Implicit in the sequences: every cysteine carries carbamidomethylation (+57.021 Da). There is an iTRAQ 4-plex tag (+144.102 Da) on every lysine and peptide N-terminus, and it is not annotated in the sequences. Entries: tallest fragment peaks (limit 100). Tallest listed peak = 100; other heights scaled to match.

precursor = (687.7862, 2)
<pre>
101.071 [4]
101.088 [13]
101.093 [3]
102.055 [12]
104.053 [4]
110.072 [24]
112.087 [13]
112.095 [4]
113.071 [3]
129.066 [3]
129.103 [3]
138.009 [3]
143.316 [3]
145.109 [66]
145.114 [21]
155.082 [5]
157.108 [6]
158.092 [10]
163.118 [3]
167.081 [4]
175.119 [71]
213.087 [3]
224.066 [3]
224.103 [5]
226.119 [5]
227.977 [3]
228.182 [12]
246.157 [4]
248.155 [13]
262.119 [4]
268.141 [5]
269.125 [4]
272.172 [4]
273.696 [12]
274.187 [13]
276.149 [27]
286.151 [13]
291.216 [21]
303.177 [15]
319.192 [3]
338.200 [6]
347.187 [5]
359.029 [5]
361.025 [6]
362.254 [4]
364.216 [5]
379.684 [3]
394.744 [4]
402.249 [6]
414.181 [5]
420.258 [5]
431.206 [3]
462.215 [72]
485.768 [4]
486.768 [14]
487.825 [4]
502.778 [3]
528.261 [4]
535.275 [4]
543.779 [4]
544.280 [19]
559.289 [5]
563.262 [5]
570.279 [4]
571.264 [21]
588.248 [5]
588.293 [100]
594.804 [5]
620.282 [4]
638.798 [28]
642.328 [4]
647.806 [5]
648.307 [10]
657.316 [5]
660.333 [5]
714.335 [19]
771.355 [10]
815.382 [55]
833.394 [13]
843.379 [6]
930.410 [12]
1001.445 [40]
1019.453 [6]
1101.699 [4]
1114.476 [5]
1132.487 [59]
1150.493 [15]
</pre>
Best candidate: MADTGS(ph)PGMQR
Confidence: 99%
Lower-ranked matches: none in contention
PTMs: phosphorylation on S6 | Elemental formula: C48[13C]3H88N16[15N]O21PS2 | Theoretical neutral mass: 1373.5591 Da | Mass error: -0.9 ppm | Matched intensity: 58% | Backbone bonds with an ion: 8 of 10 | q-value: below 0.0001 | Source protein: Kinesin-like protein KIF1B (Kif1b, Q60575) | Location: 1449-1459 | Observed mass: 1373.558 Da
Ions assigned:
imm. Q: 101.071
imm. M: 104.053
imm. R-NH3: 112.087
cleaved tag: 145.109
PG internal: 155.082
y1-H2O: 157.108
y1-NH3: 158.092
y1: 175.119
a1: 248.155
b1: 276.149
y2-NH3: 286.151
y2: 303.177
a2: 319.192
b2: 347.187
PGMQ internal: 414.181
b3: 462.215
b4: 563.262
y5-NH3: 571.264
y5: 588.293
b5: 620.282
precursor-H3PO4(2+): 638.798
y6-H3PO4: 657.316
y7-H3PO4: 714.335
y8-H3PO4: 815.382
b8-H3PO4: 843.379
y9-H3PO4: 930.410
y10-H3PO4: 1001.445

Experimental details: Organism: Mus musculus. Recorded for this sample: material: primary astrocytes; extract: singly phosphorylated peptides; fraction: 2. The proteins underwent trypsin digestion. Instrument | Q Exactive.